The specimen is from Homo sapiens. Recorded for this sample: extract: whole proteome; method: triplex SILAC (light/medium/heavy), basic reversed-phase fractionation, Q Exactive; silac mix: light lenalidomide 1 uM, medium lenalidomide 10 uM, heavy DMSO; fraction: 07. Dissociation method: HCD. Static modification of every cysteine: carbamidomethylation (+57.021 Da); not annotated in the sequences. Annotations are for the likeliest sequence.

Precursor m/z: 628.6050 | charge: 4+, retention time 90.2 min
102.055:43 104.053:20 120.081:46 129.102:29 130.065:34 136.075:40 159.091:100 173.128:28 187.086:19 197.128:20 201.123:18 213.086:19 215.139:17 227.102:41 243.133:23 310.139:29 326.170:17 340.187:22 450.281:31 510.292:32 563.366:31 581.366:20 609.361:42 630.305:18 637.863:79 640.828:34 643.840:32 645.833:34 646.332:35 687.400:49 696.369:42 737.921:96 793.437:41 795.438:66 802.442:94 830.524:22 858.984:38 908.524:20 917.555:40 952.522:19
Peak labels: y3 = 450.281, y4 = 563.366, y7 = 830.524, y8 = 917.555, y11++ = 637.863, y12++ = 687.400, y13++ = 737.921, y14++ = 802.442, y15++ = 858.984, b2 = 197.128, b3 = 326.170, b6 = 609.361, b7 = 795.438, b8 = 908.524, y1-H2O = 129.102, y14-H2O++ = 793.437, a6 = 581.366, int TV-CO = 173.128, int TV = 201.123, int EL-CO = 215.139, int PE = 227.102, int EL = 243.133, int PEL = 340.187, int PELGL = 510.292, int PELGLW = 696.369, immonium E = 102.055, immonium F = 120.081, immonium W = 159.091
Best match: VPELGLWLETVNDKSGPLIFRK, very strong
PTMs: none | Formula: C117H187N29O32 | Calculated mass: 2510.3897 Da | Bond coverage: 12 of 21 | Source protein: Transmembrane protein 87B (TMEM87B, Q96K49) | Species: Homo sapiens